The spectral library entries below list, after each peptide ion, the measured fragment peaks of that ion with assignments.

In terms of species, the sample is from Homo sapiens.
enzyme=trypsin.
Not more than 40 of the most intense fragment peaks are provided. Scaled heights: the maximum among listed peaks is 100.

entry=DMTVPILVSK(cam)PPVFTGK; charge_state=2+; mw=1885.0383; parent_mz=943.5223
Peak m/z | RelativeIntensity | assignment
----- | ----- | -----
247.072 | 9.8 | b2
294.179 | 5.0 | internal-PPV
305.188 | 4.9 | 
320.126 | 8.9 | a3
324.229 | 5.5 | internal-PIL
330.109 | 45.1 | b3-H2O
348.121 | 38.2 | b3
348.851 | 5.5 | 
424.295 | 9.7 | 
429.180 | 69.5 | b4-H2O
431.187 | 8.8 | 
447.191 | 22.2 | b4
452.245 | 8.2 | y4
453.248 | 11.0 | 
483.293 | 5.2 | 
526.228 | 9.3 | b5-H2O
526.239 | 6.5 | 
546.251 | 5.7 | 
554.857 | 5.0 | 
616.369 | 6.0 | 
657.323 | 6.8 | b6
695.449 | 20.9 | internal-PILVSK(cam)
698.922 | 5.7 | 
720.433 | 100.0 | y13++
720.478 | 7.3 | 
727.405 | 5.9 | y7-H2O
738.438 | 10.0 | 
745.424 | 87.8 | y7
747.441 | 5.0 | 
770.407 | 8.6 | b7
886.519 | 5.0 | 
930.541 | 18.3 | y8
988.630 | 7.9 | 
1017.575 | 26.4 | y9
1116.656 | 24.0 | y10
1229.719 | 6.2 | y11
1230.737 | 10.9 | 
1439.868 | 41.5 | y13
1439.913 | 6.0 | 
1440.869 | 42.0 | y13 M+1
$$$$
Confidence: 0.90